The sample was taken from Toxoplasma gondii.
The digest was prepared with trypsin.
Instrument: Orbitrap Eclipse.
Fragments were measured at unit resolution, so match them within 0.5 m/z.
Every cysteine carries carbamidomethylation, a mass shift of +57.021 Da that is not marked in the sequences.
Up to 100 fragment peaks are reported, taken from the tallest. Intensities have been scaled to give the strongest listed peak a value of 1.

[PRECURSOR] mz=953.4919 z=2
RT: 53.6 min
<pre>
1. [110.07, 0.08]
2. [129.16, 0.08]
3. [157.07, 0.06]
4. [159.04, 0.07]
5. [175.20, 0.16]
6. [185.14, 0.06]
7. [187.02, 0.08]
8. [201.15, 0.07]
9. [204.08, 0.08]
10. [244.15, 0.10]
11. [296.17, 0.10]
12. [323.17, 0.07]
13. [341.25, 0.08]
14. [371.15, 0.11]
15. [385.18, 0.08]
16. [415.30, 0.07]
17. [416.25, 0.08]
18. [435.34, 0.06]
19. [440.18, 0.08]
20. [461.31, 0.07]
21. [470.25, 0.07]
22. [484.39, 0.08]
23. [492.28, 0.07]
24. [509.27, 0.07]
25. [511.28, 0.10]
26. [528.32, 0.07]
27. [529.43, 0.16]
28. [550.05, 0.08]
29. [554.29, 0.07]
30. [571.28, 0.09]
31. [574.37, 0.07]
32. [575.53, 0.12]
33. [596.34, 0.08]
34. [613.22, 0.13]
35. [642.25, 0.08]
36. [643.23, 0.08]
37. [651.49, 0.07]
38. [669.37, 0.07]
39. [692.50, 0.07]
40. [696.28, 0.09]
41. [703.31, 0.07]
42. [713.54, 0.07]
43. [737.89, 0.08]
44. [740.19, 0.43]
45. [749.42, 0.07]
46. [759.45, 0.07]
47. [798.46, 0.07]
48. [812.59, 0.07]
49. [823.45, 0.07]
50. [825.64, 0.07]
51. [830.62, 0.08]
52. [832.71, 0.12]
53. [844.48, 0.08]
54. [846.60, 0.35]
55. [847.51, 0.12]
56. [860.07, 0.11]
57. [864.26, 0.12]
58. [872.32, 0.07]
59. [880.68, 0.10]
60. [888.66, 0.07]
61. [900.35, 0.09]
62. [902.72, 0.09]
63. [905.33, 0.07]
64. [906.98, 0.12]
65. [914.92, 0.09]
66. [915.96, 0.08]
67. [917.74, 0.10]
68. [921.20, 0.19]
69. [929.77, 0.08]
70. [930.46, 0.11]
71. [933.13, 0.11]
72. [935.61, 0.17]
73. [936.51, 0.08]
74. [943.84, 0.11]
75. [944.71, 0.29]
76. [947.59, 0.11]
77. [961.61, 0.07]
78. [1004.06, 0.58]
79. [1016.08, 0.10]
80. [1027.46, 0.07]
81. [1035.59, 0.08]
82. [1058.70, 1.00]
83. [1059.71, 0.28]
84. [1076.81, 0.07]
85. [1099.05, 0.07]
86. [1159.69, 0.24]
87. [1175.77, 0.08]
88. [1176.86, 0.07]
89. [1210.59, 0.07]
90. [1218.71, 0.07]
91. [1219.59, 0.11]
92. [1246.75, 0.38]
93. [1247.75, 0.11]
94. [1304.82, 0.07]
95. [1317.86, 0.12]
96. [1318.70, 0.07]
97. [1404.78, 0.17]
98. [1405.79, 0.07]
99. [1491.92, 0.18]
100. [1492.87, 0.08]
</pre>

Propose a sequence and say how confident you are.
ISLTSSASTPEETTGAVVR [confident, 99%]

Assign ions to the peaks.
1058.70: y10
1246.75: y12
944.71: p-H2O++
1059.71: y10 iso1
1159.69: y11
1491.92: y15
1404.78: y14
175.20: y1
832.71: y8
1317.86: y13
1247.75: y12 iso1
484.39: b5-H2O or y5-NH3
1492.87: y15 iso1
830.62: b9-H2O
201.15: b2
961.61: y9
1318.70: y13 iso1
1405.79: b14
415.30: b4
1304.82: b13

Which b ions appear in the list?
b2, b4, b13 and b14.

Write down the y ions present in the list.
y1, y8, y9, y10, y11, y12, y13, y14 and y15.